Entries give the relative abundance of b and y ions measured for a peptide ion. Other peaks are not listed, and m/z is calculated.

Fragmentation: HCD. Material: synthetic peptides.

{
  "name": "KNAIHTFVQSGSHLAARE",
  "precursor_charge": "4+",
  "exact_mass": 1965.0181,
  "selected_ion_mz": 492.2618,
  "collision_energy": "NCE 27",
  "mz_values": [148.06, 243.15, 282.67, 333.19, 348.69, 375.20, 385.54, 392.21, 406.72, 420.72, 427.27, 434.56, 446.24, 456.26, 464.24, 468.24, 469.91, 507.60, 513.93, 528.27, 531.28, 551.62, 559.32, 564.33, 575.30, 577.80, 592.31, 607.00, 613.32, 651.33, 696.38, 701.86, 704.36, 770.39, 783.41, 840.43, 927.46, 1055.52],
  "intensity_values": [17, 3, 36, 39, 22, 17, 4, 7, 17, 8, 12, 3, 76, 14, 48, 12, 31, 8, 18, 51, 4, 6, 53, 28, 24, 89, 3, 3, 100, 63, 9, 38, 8, 12, 5, 5, 13, 4],
  "annotation": ["y1", "b2", "b5++", "b6++", "y6++", "y3", "y11+++", "y7++", "b7++", "y8++", "b4", "y12+++", "y4", "b8++", "y9++", "y13+++", "b13+++", "b14+++", "y14+++", "y10++", "b15+++", "y15+++", "y5", "b5", "y16+++", "y11++", "b11++", "b17+++", "y17+++", "y12++", "y6", "y13++", "b13++", "y14++", "y7", "y8", "y9", "y10"]
}

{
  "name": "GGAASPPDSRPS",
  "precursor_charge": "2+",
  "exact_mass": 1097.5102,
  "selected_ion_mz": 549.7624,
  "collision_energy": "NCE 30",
  "mz_values": [106.05, 115.05, 186.09, 203.10, 257.12, 329.66, 344.16, 359.20, 378.19, 421.70, 441.21, 446.24, 448.71, 457.22, 497.24, 561.26, 653.29, 658.32, 755.37, 842.40, 896.42, 913.44],
  "intensity_values": [1, 1, 19, 2, 11, 5, 23, 1, 100, 8, 3, 14, 1, 1, 1, 5, 1, 25, 100, 32, 1, 4],
  "annotation": ["y1", "b2", "b3", "y2", "b4", "y6++", "b5", "y3", "y7++", "y8++", "b6", "y4", "b10++", "y9++", "b11++", "y5", "b8", "y6", "y7", "y8", "b10", "y9"]
}

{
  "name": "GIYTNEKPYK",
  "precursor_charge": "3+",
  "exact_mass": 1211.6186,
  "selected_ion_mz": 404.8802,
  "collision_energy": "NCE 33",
  "mz_values": [147.11, 171.11, 310.18, 389.71, 407.23, 440.23, 521.76, 535.32, 664.37, 778.41, 879.46],
  "intensity_values": [40, 22, 21, 11, 100, 45, 33, 27, 21, 56, 43],
  "annotation": ["y1", "b2", "y2", "y6++", "y3", "y7++", "y8++", "y4", "y5", "y6", "y7"]
}

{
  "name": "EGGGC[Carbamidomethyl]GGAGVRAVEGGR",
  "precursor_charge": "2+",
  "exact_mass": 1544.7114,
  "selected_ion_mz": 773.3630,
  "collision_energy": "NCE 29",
  "mz_values": [175.12, 289.16, 418.20, 514.78, 543.29, 588.31, 680.33, 708.84, 1128.52, 1257.56],
  "intensity_values": [14, 48, 6, 5, 10, 9, 6, 100, 8, 40],
  "annotation": ["y1", "y3", "y4", "y11++", "y12++", "y6", "y15++", "y16++", "b13", "b14"]
}

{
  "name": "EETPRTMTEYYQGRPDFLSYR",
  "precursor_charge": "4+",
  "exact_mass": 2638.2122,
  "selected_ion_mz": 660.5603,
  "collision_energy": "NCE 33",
  "mz_values": [175.12, 259.09, 425.21, 555.79, 613.29, 619.82, 685.37, 701.35, 760.70, 782.88, 794.38, 837.40, 847.40, 897.45, 897.93, 1075.47],
  "intensity_values": [27, 9, 7, 43, 7, 68, 22, 100, 46, 73, 46, 16, 24, 20, 19, 7],
  "annotation": ["y1", "b2", "y3", "y9++", "b5", "y10++", "y5", "y11++", "y18+++", "y12++", "y19+++", "y20+++", "y13++", "y7", "y14++", "b9"]
}

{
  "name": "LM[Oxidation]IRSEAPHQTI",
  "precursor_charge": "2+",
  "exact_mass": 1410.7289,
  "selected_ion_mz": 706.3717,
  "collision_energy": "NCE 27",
  "mz_values": [132.10, 361.21, 498.27, 526.27, 576.31, 590.30, 595.32, 640.82, 666.36, 746.39, 817.42, 914.48, 1051.54],
  "intensity_values": [5, 11, 6, 30, 20, 100, 27, 67, 11, 10, 42, 6, 34],
  "annotation": ["y1", "y3", "y4", "b9++", "y10++", "b10++", "y5", "b11++", "y6", "b6", "b7", "b8", "b9"]
}

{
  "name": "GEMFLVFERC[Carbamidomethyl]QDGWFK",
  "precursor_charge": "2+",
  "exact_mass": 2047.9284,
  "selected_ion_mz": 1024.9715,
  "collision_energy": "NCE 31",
  "mz_values": [147.11, 187.07, 294.18, 318.11, 465.18, 480.26, 537.28, 578.26, 652.31, 677.33, 686.81, 736.34, 792.89, 866.42, 878.38, 931.94, 940.40, 951.92, 953.44, 1096.50, 1109.54, 1225.54, 1372.61, 1397.63, 1471.68, 1512.66, 1569.68, 1584.76, 1755.76],
  "intensity_values": [36, 22, 100, 51, 34, 15, 74, 30, 11, 16, 3, 14, 16, 22, 4, 22, 10, 5, 4, 19, 10, 23, 47, 9, 28, 42, 20, 12, 10],
  "annotation": ["y1", "b2", "y2", "b3", "b4", "y3", "y4", "b5", "y5", "b6", "y10++", "y11++", "y12++", "y13++", "b14++", "y14++", "y7", "b15++", "b8", "y8", "b9", "y9", "y10", "b11", "y11", "b12", "b13", "y12", "b14"]
}

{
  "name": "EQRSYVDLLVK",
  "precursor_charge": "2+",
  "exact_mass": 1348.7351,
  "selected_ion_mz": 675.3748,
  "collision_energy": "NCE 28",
  "mz_values": [147.11, 246.18, 359.27, 414.21, 439.70, 472.35, 496.25, 552.79, 587.38, 602.32, 610.85, 686.44, 763.37, 878.40, 936.54, 991.48, 1104.57, 1203.64, 1220.70],
  "intensity_values": [56, 62, 14, 2, 16, 56, 46, 25, 4, 6, 72, 4, 6, 95, 5, 75, 100, 57, 1],
  "annotation": ["y1", "y2", "y3", "b3", "b7++", "y4", "b8++", "b9++", "y5", "b10++", "y10++", "y6", "b6", "b7", "y8", "b8", "b9", "b10", "y10"]
}

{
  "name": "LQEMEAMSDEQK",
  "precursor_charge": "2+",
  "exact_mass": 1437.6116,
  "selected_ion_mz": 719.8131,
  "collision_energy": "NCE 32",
  "mz_values": [147.11, 242.15, 275.17, 371.19, 404.21, 502.23, 519.24, 606.27, 631.28, 737.31, 808.35, 920.39, 937.39, 1068.43, 1197.48, 1325.53],
  "intensity_values": [9, 100, 16, 45, 15, 4, 17, 43, 2, 33, 50, 5, 37, 40, 68, 2],
  "annotation": ["y1", "b2", "y2", "b3", "y3", "b4", "y4", "y5", "b5", "y6", "y7", "b8", "y8", "y9", "y10", "y11"]
}

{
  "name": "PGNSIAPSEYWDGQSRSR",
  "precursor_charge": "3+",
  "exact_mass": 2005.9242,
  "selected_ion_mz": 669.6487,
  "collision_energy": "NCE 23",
  "mz_values": [155.08, 175.12, 269.12, 345.69, 356.16, 403.20, 469.24, 540.28, 577.77, 637.33, 642.29, 685.81, 690.36, 734.33, 769.85, 805.39, 826.39, 853.41, 869.91, 926.93, 955.44, 1317.57],
  "intensity_values": [9, 1, 17, 16, 12, 1, 13, 10, 4, 1, 1, 1, 5, 61, 100, 1, 30, 1, 21, 21, 27, 3],
  "annotation": ["b2", "y1", "b3", "y6++", "b4", "y7++", "b5", "b6", "y9++", "b7", "y10++", "y11++", "y6", "y12++", "y13++", "y7", "y14++", "b9", "y15++", "y16++", "y17++", "b12"]
}

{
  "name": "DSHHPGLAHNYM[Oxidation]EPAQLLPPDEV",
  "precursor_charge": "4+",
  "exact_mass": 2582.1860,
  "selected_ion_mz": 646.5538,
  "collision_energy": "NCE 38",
  "mz_values": [118.09, 340.13, 362.16, 410.52, 459.21, 459.53, 476.72, 477.18, 502.55, 533.74, 556.26, 615.28, 688.79, 744.34, 753.31, 801.84, 815.38, 837.36, 901.39, 952.44],
  "intensity_values": [41, 36, 6, 8, 25, 12, 5, 43, 9, 10, 100, 10, 30, 8, 56, 11, 6, 20, 17, 6],
  "annotation": ["y1", "b3", "y3", "b11+++", "y4", "b12+++", "b9++", "b4", "b13+++", "b10++", "y5", "b11++", "b12++", "b7", "b13++", "b14++", "b8", "b15++", "b16++", "b9"]
}